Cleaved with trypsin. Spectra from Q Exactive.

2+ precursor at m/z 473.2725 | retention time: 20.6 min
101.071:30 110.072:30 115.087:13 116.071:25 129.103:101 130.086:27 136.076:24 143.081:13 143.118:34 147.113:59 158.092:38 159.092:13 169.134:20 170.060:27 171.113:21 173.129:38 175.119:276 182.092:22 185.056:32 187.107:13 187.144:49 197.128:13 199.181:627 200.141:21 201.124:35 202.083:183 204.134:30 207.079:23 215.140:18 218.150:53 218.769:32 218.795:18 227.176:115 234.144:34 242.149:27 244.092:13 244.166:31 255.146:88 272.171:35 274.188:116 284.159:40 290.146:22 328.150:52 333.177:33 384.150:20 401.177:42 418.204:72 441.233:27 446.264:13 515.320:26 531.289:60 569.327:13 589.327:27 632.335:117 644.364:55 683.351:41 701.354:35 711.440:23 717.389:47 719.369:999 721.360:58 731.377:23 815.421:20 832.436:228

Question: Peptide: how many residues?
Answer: A total of 8 residues.

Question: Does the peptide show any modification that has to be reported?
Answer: No modification to report.

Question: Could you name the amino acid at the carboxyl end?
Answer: Arginine, i.e. R.

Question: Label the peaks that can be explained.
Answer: y1 +R (175.119), y2 +D (290.146), y3 +Q (418.204), y4 +I (531.289), y5 +T (632.335), y6 +S (719.369), b2 +II (227.176), y1-NH3 (158.092), y3-NH3 (401.177), y6-H2O (701.354), y7-NH3 (815.421), a2 (199.181), internal IS-CO (173.129), internal TI-CO (187.144), internal TI-H2O (197.128), internal IS (201.124), internal TI (215.140), internal IQ (242.149), internal QD (244.092), imm. Q (101.071)

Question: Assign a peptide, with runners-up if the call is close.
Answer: IISTIQDR
Confidence in the match: very high

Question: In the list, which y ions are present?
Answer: y1, y2, y3, y4, y5 and y6.

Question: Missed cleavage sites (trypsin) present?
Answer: No missed sites.

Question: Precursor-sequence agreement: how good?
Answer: Calculation gives m/z 473.2718, hence an error of +1.4 ppm.

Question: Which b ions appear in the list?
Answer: b2.